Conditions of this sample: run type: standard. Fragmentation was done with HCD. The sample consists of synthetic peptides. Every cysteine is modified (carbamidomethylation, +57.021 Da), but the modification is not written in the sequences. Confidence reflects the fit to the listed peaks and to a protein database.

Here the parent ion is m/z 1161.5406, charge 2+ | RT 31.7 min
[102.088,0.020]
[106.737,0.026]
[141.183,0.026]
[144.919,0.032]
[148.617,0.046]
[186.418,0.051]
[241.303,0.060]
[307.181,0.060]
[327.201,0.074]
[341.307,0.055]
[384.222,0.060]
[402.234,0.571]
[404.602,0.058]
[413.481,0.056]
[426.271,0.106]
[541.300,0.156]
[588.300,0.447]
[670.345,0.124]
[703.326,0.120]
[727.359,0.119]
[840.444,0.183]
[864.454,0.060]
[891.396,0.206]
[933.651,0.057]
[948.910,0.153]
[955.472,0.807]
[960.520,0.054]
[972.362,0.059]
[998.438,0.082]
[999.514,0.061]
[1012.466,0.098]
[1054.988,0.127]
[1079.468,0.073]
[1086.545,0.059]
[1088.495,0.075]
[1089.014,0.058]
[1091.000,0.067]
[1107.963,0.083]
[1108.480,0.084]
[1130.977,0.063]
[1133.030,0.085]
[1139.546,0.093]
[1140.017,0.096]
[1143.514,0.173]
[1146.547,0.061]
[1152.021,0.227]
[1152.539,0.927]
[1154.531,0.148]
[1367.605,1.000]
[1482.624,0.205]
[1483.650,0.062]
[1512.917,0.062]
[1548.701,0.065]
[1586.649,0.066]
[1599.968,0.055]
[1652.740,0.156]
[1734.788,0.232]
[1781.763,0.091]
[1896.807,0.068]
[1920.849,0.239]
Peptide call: AAALVDEGLDPEEHTADGEPSAK (very strong)
Elemental formula: C97H152N26O40; Matched intensity: 74%; Bond coverage: 14 of 22; Residues the ladder does not order: P11-E13, H14-T15, G18-E19, P20-A22
Identified fragments: 327.201 (b4), 384.222 (y4-18), 402.234 (y4), 426.271 (b5), 541.300 (b6), 588.300 (y6), 670.345 (b7), 703.326 (y7), 727.359 (b8), 840.444 (b9), 891.396 (y17^2), 948.910 (y18^2), 955.472 (b10), 998.438 (y19^2), 1012.466 (y10), 1054.988 (y20^2), 1079.468 (b22-18^2), 1088.495 (b22^2), 1152.539 (precursor-18^2), 1367.605 (y13), 1482.624 (y14), 1548.701 (b15), 1652.740 (y16), 1734.788 (b17), 1781.763 (y17), 1896.807 (y18), 1920.849 (b19)